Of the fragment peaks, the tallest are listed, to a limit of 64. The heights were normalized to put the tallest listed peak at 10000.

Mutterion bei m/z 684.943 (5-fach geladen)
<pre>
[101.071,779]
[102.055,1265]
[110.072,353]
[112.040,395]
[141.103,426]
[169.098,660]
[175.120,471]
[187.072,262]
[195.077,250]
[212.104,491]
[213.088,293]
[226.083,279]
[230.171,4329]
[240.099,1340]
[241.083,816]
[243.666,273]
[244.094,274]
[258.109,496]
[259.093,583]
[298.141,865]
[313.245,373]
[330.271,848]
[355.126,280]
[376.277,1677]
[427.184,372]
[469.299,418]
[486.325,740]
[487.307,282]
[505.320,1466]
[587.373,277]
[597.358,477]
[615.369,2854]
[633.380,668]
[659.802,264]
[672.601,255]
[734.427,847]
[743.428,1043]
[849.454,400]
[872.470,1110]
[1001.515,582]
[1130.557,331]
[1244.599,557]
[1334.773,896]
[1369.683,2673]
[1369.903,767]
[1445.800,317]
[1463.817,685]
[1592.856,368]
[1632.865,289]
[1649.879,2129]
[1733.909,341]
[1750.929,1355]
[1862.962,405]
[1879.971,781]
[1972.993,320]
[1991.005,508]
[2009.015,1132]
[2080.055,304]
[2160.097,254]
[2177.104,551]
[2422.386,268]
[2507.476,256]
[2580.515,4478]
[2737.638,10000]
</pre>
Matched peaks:
- imm(Q), 101.071
- a1, 102.055
- internal PA-CO, 141.103
- internal PA, 169.098
- internal GE, 187.072
- internal NP, 212.104
- internal EN-H2O, 226.083
- cleaved tag, 230.171
- b2-H2O, 240.099
- b2-NH3, 241.083
- internal EN, 244.094
- b2, 258.109
- internal EE, 259.093
- internal PAE, 298.141
- y1, 376.277
- internal PAEE, 427.184
- internal QK[+229.1629], 486.325
- y2-H2O, 487.307
- y2, 505.320
- a3, 587.373
- b3-H2O, 597.358
- b3, 615.369
- y3, 633.380
- y4, 734.427
- b4, 743.428
- y5, 849.454
- b5, 872.470
- b6, 1001.515
- b7, 1130.557
- b8, 1244.599
- y7, 1334.773
- y8-H2O, 1445.800
- y8, 1463.817
- y9, 1592.856
- y10-NH3, 1632.865
- y10, 1649.879
- y11-NH3, 1733.909
- y11, 1750.929
- y12, 1879.971
- y13-H2O, 1991.005
- y13, 2009.015
- y14, 2080.055
- y15-NH3, 2160.097
- y15, 2177.104
Plausible peptides: {"[+42.0106]-SQK[+229.1629]QEEENPAEETGEEK[+229.1629]QDTQEK[+229.1629]": "99%"}
Chemical formula: C133[13C]12H233N34[15N]3O57 | Matched intensity: 61% | Bonds covered: 20 of 22 | Taxon: Homo sapiens | Order taken from the database: S1-Q2, K17-Q18

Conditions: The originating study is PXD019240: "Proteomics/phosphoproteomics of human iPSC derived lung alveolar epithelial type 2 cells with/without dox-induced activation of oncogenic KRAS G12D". The sample was sourced from Homo sapiens. Experimental condition: strain: iPSC line with NKX2-1 GFP and SFTPC tdTomato reporters; material: iPSC-derived alveolar epithelial type 2 cells; genotype: doxycycline-inducible KRAS G12D in AAVS1; extract: whole proteome; tmt mix: doxycycline vs vehicle. Cleavage enzyme: trypsin. The experiment used Q Exactive HF-X as its mass spectrometer. Note that fragments of known charge are reported as if singly charged.